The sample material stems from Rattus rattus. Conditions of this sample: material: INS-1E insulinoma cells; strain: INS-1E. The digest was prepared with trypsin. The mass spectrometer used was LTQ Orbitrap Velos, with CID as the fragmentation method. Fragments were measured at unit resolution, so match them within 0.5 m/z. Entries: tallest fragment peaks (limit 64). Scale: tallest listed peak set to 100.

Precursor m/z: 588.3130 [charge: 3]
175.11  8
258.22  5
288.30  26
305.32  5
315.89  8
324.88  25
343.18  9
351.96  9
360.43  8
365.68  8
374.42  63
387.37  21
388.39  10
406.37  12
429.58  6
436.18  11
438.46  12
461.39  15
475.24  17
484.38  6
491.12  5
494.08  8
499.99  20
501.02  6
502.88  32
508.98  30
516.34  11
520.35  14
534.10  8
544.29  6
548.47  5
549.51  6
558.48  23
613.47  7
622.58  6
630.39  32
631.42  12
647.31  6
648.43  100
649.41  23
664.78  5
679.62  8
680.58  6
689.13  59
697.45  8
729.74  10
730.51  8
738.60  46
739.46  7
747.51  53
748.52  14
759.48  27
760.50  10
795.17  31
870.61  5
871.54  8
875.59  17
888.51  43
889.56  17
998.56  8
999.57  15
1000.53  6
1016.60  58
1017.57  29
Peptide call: (itraq8)-TNQVQEENEVLR
Probability correct: 0.99
Other contenders: n/a
PTMs: an iTRAQ 8-plex tag on the N-terminus
Chemical formula: C66[13C]7H123N22[15N]O27
Calculated mass: 1761.9164 Da
Backbone bonds with an ion: 11 of 11
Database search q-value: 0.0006
Residues the ladder does not order: none
Labelled peaks:
175.11  8 y1
258.22  5 ?
288.30  26 y2
305.32  5 ?
315.89  8 y5^2+
324.88  25 b3^2+
343.18  9 ?
351.96  9 ?
360.43  8 ?
365.68  8 ?
374.42  63 b4^2+
387.37  21 y3
388.39  10 ?
406.37  12 b1
429.58  6 ?
436.18  11 ?
438.46  12 b5^2+
461.39  15 ?
475.24  17 ?
484.38  6 ?
491.12  5 ?
494.08  8 ?
499.99  20 y8-H2O^2+
501.02  6 ?
502.88  32 b6^2+
508.98  30 y8^2+
516.34  11 y4
520.35  14 b2
534.10  8 ?
544.29  6 ?
548.47  5 ?
549.51  6 y9-H2O^2+
558.48  23 y9^2+ or b7-H2O^2+
613.47  7 ?
622.58  6 y10^2+
630.39  32 y5
631.42  12 ?
647.31  6 ?
648.43  100 b3
649.41  23 b3 M+1
664.78  5 ?
679.62  8 y11^2+
680.58  6 ?
689.13  59 b9^2+
697.45  8 ?
729.74  10 ?
730.51  8 ?
738.60  46 b10^2+
739.46  7 ?
747.51  53 b4
748.52  14 b4 M+1
759.48  27 y6
760.50  10 y6 M+1
795.17  31 b11^2+
870.61  5 ?
871.54  8 y7-NH3
875.59  17 b5
888.51  43 y7
889.56  17 y7 M+1
998.56  8 y8-H2O
999.57  15 y8-NH3
1000.53  6 y8-NH3 M+1
1016.60  58 y8
1017.57  29 y8 M+1